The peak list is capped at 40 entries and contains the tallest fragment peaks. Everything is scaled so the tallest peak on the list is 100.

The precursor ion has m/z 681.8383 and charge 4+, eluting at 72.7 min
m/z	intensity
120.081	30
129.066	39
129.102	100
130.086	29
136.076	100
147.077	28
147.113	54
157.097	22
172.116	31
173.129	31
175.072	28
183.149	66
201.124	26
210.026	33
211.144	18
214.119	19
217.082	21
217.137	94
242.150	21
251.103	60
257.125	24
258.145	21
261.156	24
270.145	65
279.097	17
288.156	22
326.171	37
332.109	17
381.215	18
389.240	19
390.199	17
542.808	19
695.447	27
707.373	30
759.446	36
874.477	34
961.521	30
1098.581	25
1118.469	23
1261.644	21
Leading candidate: SSLAGVGAQYDSEVVYHSLKEDLEK (confidence 90%)
Modified residues: none | Formula: C119H186N30O43 | Precursor mass error: -1.8 ppm | Cleavages seen: 7 of 24 | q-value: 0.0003 | Protein: FeS assembly protein SufB (sufB, Q73PX8) | Taxon: Treponema denticola
Annotated peaks:
ion	m/z
y1	147.113
y3	389.240
y8	961.521
y9	1098.581
y10	1261.644
b2	175.072
b3	288.156
y1-H2O	129.102
y1-NH3	130.086
y2-H2O	258.145
b3-H2O	270.145
a2	147.077
GVG internal	214.119
LAG internal	242.150
GAQ internal	257.125
DSE internal	332.109
imm(Y)	136.076

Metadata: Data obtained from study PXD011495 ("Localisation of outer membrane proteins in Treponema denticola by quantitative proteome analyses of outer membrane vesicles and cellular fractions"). The sample derives from Treponema denticola ATCC 35405. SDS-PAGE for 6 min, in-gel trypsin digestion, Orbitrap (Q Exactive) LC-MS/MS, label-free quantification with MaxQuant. Experimental condition: strain: ATCC 35405. The digesting enzyme was trypsin. Instrument: Q Exactive (fragmentation by HCD).